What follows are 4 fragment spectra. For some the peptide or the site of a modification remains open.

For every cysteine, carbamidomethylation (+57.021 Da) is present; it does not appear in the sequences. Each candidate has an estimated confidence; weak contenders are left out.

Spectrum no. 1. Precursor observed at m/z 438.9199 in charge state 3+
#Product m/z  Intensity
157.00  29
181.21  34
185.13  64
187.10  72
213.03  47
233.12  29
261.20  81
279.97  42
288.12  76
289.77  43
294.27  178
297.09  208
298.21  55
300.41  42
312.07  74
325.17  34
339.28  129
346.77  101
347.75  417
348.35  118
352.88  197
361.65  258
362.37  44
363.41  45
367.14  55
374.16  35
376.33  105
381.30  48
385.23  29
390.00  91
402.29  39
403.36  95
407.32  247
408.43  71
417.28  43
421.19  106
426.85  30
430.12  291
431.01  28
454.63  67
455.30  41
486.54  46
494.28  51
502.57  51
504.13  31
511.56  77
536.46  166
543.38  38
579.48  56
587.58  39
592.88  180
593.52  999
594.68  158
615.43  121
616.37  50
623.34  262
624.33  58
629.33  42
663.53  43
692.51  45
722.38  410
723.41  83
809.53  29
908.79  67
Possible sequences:
1. SKHLLLESLM(+15.99)K | 90%
Peak identities: 294.27 y2; 325.17 a3; 346.77 b6^2; 407.32 y3; 408.43 y3 M+1; 494.28 y4; 511.56 b9^2; 579.48 b5; 623.34 y5; 624.33 y5 M+1; 692.51 b6

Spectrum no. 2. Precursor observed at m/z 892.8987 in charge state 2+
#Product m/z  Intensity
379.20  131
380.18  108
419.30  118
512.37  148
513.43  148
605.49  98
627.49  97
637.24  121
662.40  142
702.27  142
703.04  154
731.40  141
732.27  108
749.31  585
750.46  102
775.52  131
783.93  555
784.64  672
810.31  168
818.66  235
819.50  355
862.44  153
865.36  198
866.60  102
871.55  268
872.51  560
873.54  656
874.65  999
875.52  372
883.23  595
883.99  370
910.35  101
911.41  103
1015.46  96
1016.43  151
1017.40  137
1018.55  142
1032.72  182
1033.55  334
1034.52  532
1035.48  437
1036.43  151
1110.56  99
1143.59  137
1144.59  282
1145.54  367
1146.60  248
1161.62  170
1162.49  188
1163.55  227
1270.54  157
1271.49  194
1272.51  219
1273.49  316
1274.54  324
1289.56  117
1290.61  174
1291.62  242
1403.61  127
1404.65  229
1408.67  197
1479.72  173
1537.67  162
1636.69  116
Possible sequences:
1. AHTGERPYPCTHCAK | 90%
Peak identities: 731.40 b7-H2O; 749.31 b7; 750.46 b7 M+1; 784.64 b13^2; 873.54 y7; 1270.54 b11; 1271.49 y10-H2O; 1272.51 y10-NH3; 1289.56 y10

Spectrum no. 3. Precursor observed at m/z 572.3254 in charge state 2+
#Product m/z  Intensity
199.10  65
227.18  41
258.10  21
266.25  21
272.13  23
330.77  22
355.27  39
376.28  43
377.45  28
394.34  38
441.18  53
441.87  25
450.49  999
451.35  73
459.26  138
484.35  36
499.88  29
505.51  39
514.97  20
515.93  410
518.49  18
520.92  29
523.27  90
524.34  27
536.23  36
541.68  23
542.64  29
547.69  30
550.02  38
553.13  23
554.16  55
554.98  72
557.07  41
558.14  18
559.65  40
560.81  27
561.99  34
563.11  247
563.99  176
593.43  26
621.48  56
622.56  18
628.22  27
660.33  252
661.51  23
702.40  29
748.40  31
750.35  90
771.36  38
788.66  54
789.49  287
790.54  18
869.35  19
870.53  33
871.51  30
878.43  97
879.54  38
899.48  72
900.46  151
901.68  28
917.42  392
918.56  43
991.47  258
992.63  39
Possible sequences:
1. LLQETEVRR | 99%
Peak identities: 199.10 a2; 227.18 b2; 355.27 b3; 450.49 y7-H2O^2; 459.26 y7^2; 484.35 b4; 515.93 y8^2; 563.11 precursor-H2O^2; 660.33 y5; 661.51 y5 M+1; 771.36 y6-H2O; 789.49 y6; 790.54 y6 M+1; 899.48 y7-H2O; 900.46 y7-NH3; 917.42 y7; 918.56 y7 M+1

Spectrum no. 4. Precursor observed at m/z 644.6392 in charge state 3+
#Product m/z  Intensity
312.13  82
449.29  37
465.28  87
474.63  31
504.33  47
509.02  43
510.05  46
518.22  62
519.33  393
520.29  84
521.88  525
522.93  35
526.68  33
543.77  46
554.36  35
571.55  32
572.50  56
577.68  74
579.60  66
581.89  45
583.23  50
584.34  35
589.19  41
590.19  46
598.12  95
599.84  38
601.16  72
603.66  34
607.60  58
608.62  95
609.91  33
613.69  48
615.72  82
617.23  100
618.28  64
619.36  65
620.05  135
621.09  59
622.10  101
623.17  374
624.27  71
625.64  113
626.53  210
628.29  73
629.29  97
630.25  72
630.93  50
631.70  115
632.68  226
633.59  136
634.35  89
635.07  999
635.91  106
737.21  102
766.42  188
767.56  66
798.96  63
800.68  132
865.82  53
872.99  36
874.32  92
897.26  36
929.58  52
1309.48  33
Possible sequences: unknown

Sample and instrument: Source organism: Mus musculus. Digest: trypsin. Run on LTQ Orbitrap. Fragments were measured at unit resolution, so match them within 0.5 m/z.